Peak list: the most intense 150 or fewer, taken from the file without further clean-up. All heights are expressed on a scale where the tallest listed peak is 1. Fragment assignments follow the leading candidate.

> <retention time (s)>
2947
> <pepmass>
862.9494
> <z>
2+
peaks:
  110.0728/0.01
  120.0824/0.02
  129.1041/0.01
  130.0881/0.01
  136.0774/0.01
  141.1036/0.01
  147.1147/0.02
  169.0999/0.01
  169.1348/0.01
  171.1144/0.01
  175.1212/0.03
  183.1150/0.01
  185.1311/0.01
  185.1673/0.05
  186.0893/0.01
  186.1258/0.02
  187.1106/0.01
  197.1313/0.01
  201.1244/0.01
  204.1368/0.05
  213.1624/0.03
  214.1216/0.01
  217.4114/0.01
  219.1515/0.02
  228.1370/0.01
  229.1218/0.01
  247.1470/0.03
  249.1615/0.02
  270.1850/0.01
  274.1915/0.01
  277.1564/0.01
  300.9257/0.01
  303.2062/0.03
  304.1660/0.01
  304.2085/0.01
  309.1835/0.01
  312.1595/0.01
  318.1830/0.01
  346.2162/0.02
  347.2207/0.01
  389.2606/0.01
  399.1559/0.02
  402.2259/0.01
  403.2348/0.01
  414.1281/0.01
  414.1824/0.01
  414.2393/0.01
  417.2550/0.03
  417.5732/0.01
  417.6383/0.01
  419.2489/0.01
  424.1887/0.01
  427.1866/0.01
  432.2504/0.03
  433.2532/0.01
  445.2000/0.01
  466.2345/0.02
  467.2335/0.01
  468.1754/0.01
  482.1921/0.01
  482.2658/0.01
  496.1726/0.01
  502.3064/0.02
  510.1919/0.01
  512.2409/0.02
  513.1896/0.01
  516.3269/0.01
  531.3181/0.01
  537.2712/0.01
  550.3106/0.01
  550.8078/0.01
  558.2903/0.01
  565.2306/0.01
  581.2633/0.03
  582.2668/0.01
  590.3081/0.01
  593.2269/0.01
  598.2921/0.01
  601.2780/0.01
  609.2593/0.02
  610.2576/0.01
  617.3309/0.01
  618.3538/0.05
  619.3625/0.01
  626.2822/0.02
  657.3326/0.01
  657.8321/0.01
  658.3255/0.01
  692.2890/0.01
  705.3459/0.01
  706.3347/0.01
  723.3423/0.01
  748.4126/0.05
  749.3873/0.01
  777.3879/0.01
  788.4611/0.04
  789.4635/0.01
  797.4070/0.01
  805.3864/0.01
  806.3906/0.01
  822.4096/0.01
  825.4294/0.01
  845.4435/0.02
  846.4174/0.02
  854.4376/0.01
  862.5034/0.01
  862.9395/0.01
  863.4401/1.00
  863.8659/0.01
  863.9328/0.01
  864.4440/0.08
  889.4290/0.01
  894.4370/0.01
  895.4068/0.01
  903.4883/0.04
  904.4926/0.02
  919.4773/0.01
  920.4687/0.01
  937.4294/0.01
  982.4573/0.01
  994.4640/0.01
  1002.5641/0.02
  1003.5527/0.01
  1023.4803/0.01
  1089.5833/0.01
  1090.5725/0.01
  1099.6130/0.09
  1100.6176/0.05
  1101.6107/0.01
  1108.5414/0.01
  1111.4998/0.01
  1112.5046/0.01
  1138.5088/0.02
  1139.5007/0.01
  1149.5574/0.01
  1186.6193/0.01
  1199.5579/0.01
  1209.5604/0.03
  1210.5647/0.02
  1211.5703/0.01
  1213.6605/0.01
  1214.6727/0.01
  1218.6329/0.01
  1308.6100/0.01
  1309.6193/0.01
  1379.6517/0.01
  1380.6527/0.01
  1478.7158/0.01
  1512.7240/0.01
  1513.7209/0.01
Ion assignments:
y1+ +K 147.11
y2+ +G 204.14
y3+ +V 303.21
y4+ +E 432.25
y5+ +V 531.32
y6+ +S 618.35
y8+ +GI 788.46
y9+ +D 903.49
y10+ +V 1002.56
y11+ +P 1099.61
y11++ 550.31
y12+ +N 1213.66
y15+ +N(-nh3)SD 1512.72
b2+ +IV 213.16
b5+ +N(-nh3)SD 512.24
b6+ +N 626.28
b7+ +P 723.34
b8+ +V 822.41
b9+ +D 937.43
b10+ +G 994.46
y1-H2O+ 129.10
y1-NH3+ 130.09
y2-H2O+ 186.13
y2-NH3+ 187.11
y4-H2O+ 414.24
y16-H2O++ 797.41
b6-NH3+ 609.26
b8-NH3+ 805.39
a2+ 185.17
a6+ 598.29
prec-NH3++ 854.44
internal-PV-CO 169.13
internal-GI 171.11
internal-IS-H2O 183.12
internal-PV 197.13
internal-IS 201.12
internal-VE 229.12
internal-PVD 312.16
internal-VN(-nh3)SD 399.16
internal-N(-nh3)SDN 414.13
internal-PVDGI 482.27
y3+ M+1 304.21
y4+ M+1 433.25
y11++ M+1 550.81
b6-NH3+ M+1 610.26
y6+ M+1 619.36
y8+ M+1 789.46
b8-NH3+ M+1 806.39
y9+ M+1 904.49
y11+ M+1 1100.62
y12+ M+1 1214.67
y15+ M+1 1513.72
Likeliest peptide: IVN(-nh3)SDNPVDGISVEVGK
Confidence: moderate, 70%
Precursor neutral mass: 1723.884 Da

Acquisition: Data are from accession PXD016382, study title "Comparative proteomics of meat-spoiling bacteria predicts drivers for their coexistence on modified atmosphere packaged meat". Sample conditions: material: bacterial cells; medium: meat simulation medium; time: exponential growth phase. Digest: trypsin. Fragmentation: HCD; instrument: Q Exactive HF-X.